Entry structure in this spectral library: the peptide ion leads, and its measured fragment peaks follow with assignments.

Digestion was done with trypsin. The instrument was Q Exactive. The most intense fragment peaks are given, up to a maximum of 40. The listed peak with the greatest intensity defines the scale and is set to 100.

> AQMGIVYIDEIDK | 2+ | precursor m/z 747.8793
104.053	14	imm. M
110.072	13	?
120.081	19	?
129.102	24	y1-18
136.076	19	imm. Y
143.118	7	internal GI-28
147.113	13	y1
166.050	14	?
171.113	9	internal GI
175.119	16	?
183.076	43	b2-17
189.069	13	internal MG
200.103	100	b2
201.123	8	?
230.077	27	?
242.149	8	?
262.139	15	y2
263.139	7	internal VY
268.165	7	?
270.182	9	internal GIV
302.153	17	internal MGI
331.142	8	b3
358.161	11	internal IDE
371.137	8	b4-17
375.223	12	y3
385.189	9	?
388.164	11	b4
504.266	12	y4
521.225	10	internal YIDE
619.293	22	y5
732.373	14	y6
895.438	36	y7
994.506	38	y8
998.562	10	?
1004.470	9	?
1107.581	7	y9
1151.522	8	?
1164.616	17	y10
1295.661	23	y11
1296.648	13	?
Match probability: 0.99

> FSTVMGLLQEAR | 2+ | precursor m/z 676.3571
102.055	10	imm. E
110.071	14	?
120.081	100	imm. F
129.102	19	?
136.076	31	?
143.118	7	?
147.113	10	?
155.118	10	?
157.133	25	?
159.091	16	?
173.129	17	internal TV-28
175.119	42	y1
185.129	18	?
197.128	11	?
201.123	15	internal TV
207.113	14	a2
215.139	28	?
217.098	10	b2-18
235.107	11	b2
242.150	8	internal LQ
243.133	10	?
245.077	11	?
246.156	17	y2
270.145	9	?
283.144	9	?
300.132	15	?
318.145	37	b3-18
417.210	9	b4-18
503.257	10	y4
587.294	9	?
616.338	19	y5
626.350	18	?
729.420	8	y6
736.866	11	?
786.445	56	y7
818.395	8	?
892.429	10	?
917.486	61	y8
1016.553	14	y9
1117.590	7	?
Match probability: 0.99

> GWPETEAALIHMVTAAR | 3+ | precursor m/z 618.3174
129.102	22	?
132.081	41	?
147.113	14	?
175.119	23	y1
187.086	34	?
199.107	58	internal PE-28
216.113	58	a2
227.102	54	internal PE
231.097	21	internal ET
244.111	33	b2
302.134	17	internal TEA
317.220	29	?
328.151	22	internal PET
393.208	31	y7^2+
416.287	37	?
418.238	22	y4
457.194	16	internal PETE
515.355	17	?
517.309	43	y5
537.285	28	y15^3+
586.392	57	?
599.260	19	?
611.305	16	?
648.350	73	y6
657.429	100	?
692.374	35	y13^2+
710.373	23	?
712.349	22	?
756.892	20	y14^2+
785.408	89	y7
805.431	18	?
805.924	20	?
823.451	18	?
898.493	45	y8
942.565	19	?
1011.574	25	y9
1066.543	15	?
1082.614	21	y10
1084.548	27	?
1153.651	15	y11
Match probability: 0.99